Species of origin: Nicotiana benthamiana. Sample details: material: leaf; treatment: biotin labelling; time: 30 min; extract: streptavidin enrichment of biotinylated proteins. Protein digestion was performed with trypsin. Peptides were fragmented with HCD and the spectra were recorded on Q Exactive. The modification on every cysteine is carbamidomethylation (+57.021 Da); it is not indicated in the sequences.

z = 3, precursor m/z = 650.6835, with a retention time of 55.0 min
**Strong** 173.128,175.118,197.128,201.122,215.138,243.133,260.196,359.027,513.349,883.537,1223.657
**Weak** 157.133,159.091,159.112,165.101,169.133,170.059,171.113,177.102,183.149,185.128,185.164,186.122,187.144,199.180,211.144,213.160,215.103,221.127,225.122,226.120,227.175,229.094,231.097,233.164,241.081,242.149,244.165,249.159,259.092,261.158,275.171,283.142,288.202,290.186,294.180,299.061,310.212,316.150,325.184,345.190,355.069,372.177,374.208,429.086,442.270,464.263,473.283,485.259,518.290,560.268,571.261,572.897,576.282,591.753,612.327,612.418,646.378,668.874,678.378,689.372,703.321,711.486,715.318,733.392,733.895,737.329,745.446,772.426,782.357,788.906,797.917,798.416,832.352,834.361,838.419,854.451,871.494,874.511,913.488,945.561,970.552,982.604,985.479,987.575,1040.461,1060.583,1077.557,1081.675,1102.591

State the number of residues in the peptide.
16 residues long.

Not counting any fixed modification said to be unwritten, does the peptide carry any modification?
None to report.

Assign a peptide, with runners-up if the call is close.
ELLEEIYDSIVKEEIK (high, 99%)

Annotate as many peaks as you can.
215.138 (a2) | 225.122 (b2-H2O) | 243.133 (b2) | 260.196 (y2) | 316.150 (internal-DSI) | 372.177 (internal-LEE) | 473.283 (y8 2+) | 485.259 (b4) | 518.290 (y4) | 612.327 (y10 2+) | 646.378 (y5) | 668.874 (y11 2+) | 733.392 (y12 2+) | 733.895 (y12 2+ M+1) | 745.446 (y6) | 788.906 (y13-H2O 2+) | 797.917 (y13 2+) | 798.416 (y13 2+ M+1) | 854.451 (y14 2+) | 945.561 (y8) | 1060.583 (y9) | 1223.657 (y10)

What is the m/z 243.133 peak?
The ion b2 accounts for m/z 243.133: the first 2 residues (EL), charge 1+.